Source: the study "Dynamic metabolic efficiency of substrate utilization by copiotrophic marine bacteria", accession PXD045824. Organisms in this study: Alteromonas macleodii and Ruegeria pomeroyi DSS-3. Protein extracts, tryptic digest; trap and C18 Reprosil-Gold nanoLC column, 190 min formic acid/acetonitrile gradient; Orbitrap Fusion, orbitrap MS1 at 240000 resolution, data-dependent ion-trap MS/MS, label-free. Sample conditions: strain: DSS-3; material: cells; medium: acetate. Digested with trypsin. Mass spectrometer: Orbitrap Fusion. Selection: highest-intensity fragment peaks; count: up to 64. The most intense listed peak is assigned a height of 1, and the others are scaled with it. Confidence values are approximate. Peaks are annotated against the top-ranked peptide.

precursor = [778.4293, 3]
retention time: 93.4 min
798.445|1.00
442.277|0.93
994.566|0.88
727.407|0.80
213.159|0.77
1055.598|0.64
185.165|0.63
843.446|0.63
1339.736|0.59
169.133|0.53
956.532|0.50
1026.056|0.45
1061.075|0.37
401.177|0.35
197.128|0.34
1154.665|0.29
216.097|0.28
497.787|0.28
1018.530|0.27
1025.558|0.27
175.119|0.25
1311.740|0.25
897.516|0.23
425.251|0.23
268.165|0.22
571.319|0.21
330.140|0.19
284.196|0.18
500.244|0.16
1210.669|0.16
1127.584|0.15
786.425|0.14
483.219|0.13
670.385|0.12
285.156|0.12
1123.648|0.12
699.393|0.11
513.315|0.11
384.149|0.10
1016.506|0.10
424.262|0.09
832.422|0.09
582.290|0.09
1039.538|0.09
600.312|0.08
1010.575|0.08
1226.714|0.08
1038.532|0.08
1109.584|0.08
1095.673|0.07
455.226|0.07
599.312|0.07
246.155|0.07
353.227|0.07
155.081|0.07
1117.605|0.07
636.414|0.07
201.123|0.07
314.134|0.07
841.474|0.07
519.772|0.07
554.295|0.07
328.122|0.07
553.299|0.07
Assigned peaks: 155.081 is internal-PG, 169.133 is internal-PV-CO, 175.119 is y1, 185.165 is a2, 197.128 is internal-PV, 201.123 is internal-LS, 213.159 is b2, 268.165 is internal-APV, 284.196 is b3, 314.134 is internal-SEP, 353.227 is internal-PVR, 425.251 is y4-NH3, 442.277 is y4, 497.787 is y10^2, 553.299 is internal-PVAGVE, 554.295 is y5-NH3, 571.319 is y5, 636.414 is b6, 670.385 is y6, 727.407 is y7, 798.445 is y8, 897.516 is y9, 994.566 is y10, 1010.575 is b10, 1025.558 is y20^2, 1026.056 is y20^2 M+1, 1061.075 is y21^2, 1311.740 is a13, 1339.736 is b13
Peptide: VLAPVRPGYGLSEPVAGVEPGLR
Confidence: fairly high
Modifications: none
Formula: C106H173N29O30
Backbone bonds with an ion: 12 of 22
Protein match: Transcriptional regulator, LuxR family/hydrolase, alpha/beta fold family (SPO1388, Q5LTM5)
Location: 351-373
Protein's organism: Ruegeria pomeroyi
Observed mass: 2332.266 Da
Stretches of unproven order: V1-L2, P4-R6, P7-G10, L11-E13, P20-L22